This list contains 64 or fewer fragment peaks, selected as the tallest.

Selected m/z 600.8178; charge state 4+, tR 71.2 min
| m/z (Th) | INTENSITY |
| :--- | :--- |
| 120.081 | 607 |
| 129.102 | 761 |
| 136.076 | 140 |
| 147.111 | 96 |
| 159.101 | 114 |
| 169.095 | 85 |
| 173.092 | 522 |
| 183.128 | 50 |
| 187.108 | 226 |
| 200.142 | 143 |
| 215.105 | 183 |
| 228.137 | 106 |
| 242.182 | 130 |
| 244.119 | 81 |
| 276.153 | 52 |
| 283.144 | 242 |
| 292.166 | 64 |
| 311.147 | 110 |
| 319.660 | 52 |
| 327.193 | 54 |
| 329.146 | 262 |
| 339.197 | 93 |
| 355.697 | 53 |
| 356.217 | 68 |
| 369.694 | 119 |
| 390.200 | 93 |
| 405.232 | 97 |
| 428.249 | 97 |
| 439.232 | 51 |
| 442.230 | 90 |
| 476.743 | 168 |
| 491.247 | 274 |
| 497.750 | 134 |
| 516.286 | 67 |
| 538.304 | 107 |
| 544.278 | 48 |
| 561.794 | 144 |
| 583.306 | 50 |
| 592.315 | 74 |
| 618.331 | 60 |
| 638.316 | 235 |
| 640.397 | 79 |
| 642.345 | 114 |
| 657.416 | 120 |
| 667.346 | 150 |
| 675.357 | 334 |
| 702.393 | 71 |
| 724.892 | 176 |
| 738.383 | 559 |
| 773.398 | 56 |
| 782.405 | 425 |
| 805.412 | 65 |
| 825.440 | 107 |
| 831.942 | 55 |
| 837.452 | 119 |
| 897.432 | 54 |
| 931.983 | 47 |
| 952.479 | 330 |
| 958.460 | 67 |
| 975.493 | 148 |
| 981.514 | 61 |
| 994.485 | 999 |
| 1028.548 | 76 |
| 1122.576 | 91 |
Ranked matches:
1. FYKVEAVDVNLKPASTFTNEK	99%
Mods: none
Molecular formula: C110H170N26O34
Precursor error: +2.0 ppm
Cleavages seen: 16 of 20
Neutral mass: 2399.242 Da
Order not shown by the fragments: F1-K3, A14-T16
Identified fragments:
| m/z | ion |
|---|---|
| 120.08 | imm F |
| 129.10 | y1-H2O |
| 136.08 | imm Y |
| 147.11 | y1 |
| 276.15 | y2 |
| 283.14 | a2 |
| 292.17 | internal YK |
| 311.15 | y5-NH3++ |
| 319.66 | y5++ |
| 329.15 | internal DVN |
| 369.69 | b6++ |
| 390.20 | y3 |
| 428.25 | internal KVEA |
| 439.23 | b3 |
| 442.23 | internal DVNL |
| 476.74 | b8++ |
| 491.25 | y4 |
| 497.75 | y9++ |
| 538.30 | b4 |
| 561.79 | y10++ |
| 618.33 | y11++ |
| 638.32 | y5 |
| 667.35 | b5 |
| 675.36 | y12++ |
| 724.89 | y13++ |
| 738.38 | b6 |
| 773.40 | y14-H2O++ |
| 782.41 | y14++ |
| 831.94 | y15++ |
| 837.45 | b7 |
| 897.43 | y8 |
| 931.98 | y17++ |
| 952.48 | b8 |
| 981.51 | y18++ |
| 994.49 | y9 |
| 1122.58 | y10 |

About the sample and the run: Organism of origin: Paramecium triaurelia. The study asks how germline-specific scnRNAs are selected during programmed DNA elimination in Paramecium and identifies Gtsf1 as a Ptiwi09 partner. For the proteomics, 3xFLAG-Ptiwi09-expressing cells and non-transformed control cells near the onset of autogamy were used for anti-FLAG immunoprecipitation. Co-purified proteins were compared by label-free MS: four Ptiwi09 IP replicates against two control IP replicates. Sample conditions: strain: 51; material: whole cells; time: about 1.5 h before onset of autogamy; extract: anti-FLAG immunoprecipitation. Protein digestion was performed with trypsin. The instrument used was LTQ Orbitrap Elite.